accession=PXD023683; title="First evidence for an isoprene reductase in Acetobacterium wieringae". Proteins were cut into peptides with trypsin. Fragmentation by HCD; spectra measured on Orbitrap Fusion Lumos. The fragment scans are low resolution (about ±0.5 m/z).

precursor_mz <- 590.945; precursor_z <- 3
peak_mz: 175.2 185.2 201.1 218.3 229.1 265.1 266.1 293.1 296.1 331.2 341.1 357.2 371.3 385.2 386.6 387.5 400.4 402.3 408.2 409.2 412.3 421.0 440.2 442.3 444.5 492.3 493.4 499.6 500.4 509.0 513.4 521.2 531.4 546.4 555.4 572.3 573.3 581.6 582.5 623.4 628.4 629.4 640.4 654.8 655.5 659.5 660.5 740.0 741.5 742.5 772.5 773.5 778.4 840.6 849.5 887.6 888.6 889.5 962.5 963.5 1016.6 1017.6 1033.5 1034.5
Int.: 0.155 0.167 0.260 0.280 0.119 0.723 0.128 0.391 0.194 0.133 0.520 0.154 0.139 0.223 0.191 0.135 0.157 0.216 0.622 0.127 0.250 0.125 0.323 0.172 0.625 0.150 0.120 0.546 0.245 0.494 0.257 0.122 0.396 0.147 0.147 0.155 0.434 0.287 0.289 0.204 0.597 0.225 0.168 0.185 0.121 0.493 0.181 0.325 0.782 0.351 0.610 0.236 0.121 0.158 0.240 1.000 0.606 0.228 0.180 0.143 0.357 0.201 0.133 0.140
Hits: {"VESM[Oxidation]YDEQVKELER": 0.90}
Monoisotopic mass: 1769.8142 Da | Matched intensity: 16% | Cleavages seen: 7 of 13 | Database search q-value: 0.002 | Precursor neutral mass: 1769.813 Da | Order taken from the database: V1-E2, S3-M4, E7-Q8, V9-K10, E11-E13
Fragment assignments: y1 at 175.2; a2 at 201.1; b2 at 229.1; b8^2+ at 499.6; y4 at 546.4; y9^2+ at 573.3; y10^2+ at 654.8; b6 at 741.5; b6 isotope at 742.5